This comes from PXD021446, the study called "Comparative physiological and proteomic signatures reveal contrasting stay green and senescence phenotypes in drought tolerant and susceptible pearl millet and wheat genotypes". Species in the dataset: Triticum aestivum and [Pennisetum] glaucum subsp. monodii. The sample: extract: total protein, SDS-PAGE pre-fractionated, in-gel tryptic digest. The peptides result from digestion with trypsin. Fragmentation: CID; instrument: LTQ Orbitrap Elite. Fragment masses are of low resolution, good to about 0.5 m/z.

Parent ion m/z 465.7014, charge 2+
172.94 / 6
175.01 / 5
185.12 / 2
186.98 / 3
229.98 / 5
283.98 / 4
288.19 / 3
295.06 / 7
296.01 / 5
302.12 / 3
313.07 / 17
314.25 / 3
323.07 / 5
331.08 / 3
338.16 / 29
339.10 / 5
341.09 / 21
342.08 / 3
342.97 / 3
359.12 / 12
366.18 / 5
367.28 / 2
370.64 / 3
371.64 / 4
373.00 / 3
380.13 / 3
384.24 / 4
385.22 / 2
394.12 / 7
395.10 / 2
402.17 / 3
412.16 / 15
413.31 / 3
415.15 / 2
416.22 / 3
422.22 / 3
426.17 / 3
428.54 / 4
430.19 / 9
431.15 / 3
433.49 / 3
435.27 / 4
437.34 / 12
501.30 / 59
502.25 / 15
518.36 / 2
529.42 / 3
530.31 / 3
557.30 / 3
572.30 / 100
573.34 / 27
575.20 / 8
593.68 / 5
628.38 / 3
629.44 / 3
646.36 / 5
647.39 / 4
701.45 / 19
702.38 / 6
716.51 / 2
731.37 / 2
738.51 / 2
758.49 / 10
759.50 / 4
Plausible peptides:
#1 GDGEAYYR 0.99
Calculated monoisotopic mass: 929.3879 Da
Precursor error: +0.4 ppm
Backbone bonds with an ion: 7 of 7
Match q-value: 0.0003
Neutral mass: 929.388 Da
Residues the ladder does not order: none
Identified fragments:
172.94 / 6 = b2
175.01 / 5 = y1
185.12 / 2 = ?
186.98 / 3 = ?
229.98 / 5 = b3
283.98 / 4 = ?
288.19 / 3 = ?
295.06 / 7 = ?
296.01 / 5 = ?
302.12 / 3 = ?
313.07 / 17 = ?
314.25 / 3 = ?
323.07 / 5 = ?
331.08 / 3 = ?
338.16 / 29 = y2
339.10 / 5 = ?
341.09 / 21 = b4-H2O
342.08 / 3 = ?
342.97 / 3 = ?
359.12 / 12 = b4
366.18 / 5 = ?
367.28 / 2 = ?
370.64 / 3 = ?
371.64 / 4 = ?
373.00 / 3 = ?
380.13 / 3 = ?
384.24 / 4 = ?
385.22 / 2 = ?
394.12 / 7 = ?
395.10 / 2 = ?
402.17 / 3 = ?
412.16 / 15 = b5-H2O
413.31 / 3 = b5-H2O M+1
415.15 / 2 = ?
416.22 / 3 = ?
422.22 / 3 = ?
426.17 / 3 = ?
428.54 / 4 = ?
430.19 / 9 = b5
431.15 / 3 = b5 M+1
433.49 / 3 = ?
435.27 / 4 = ?
437.34 / 12 = y7(2+)
501.30 / 59 = y3
502.25 / 15 = y3 M+1
518.36 / 2 = ?
529.42 / 3 = ?
530.31 / 3 = ?
557.30 / 3 = ?
572.30 / 100 = y4
573.34 / 27 = y4 M+1
575.20 / 8 = b6-H2O
593.68 / 5 = ?
628.38 / 3 = ?
629.44 / 3 = ?
646.36 / 5 = ?
647.39 / 4 = ?
701.45 / 19 = y5
702.38 / 6 = y5 M+1
716.51 / 2 = ?
731.37 / 2 = ?
738.51 / 2 = ?
758.49 / 10 = y6
759.50 / 4 = y6 M+1